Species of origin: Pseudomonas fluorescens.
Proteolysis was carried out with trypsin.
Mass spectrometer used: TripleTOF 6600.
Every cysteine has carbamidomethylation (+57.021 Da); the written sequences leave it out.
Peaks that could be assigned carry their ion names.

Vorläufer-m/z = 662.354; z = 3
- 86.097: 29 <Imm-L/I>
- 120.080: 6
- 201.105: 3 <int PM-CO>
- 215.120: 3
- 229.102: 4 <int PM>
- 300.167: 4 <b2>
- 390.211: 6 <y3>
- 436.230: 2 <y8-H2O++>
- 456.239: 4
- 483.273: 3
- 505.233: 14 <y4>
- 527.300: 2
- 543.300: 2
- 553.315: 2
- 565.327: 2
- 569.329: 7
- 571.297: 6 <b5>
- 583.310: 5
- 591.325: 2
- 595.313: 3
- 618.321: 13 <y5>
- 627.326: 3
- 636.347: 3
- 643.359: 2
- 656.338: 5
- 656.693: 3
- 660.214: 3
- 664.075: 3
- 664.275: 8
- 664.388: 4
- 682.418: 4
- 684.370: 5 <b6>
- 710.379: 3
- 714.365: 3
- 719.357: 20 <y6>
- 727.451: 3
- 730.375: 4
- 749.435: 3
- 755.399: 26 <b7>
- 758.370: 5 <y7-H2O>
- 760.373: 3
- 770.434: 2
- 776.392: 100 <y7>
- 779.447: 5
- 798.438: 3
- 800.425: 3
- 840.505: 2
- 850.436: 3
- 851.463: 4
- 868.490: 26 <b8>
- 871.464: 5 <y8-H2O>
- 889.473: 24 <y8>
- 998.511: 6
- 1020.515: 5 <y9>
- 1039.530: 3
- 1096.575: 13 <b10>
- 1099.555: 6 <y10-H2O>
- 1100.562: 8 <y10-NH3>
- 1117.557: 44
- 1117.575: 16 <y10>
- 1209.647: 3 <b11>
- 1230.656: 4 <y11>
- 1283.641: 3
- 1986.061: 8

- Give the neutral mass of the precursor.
  M = (m/z − 1.00728) × 3 = 1984.040 Da.

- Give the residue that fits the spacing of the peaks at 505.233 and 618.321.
  They sit 113.088 apart, and that matches leucine or isoleucine (L/I) (residue mass 113.084).

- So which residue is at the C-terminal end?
  Arginine, i.e. R.

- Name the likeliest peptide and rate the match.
  - LWDGVLALPMIGTLDSQR	confident

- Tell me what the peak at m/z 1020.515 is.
  Identity of m/z 1020.515: y9 - the last 9 residues (MIGTLDSQR), charge 1+.

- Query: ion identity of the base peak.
  It is y7 at m/z 776.392: the last 7 residues (GTLDSQR), charge 1+.

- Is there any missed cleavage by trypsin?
  No missed sites.

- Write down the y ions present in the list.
  y3, y4, y5, y6, y7, y8, y9, y10 and y11.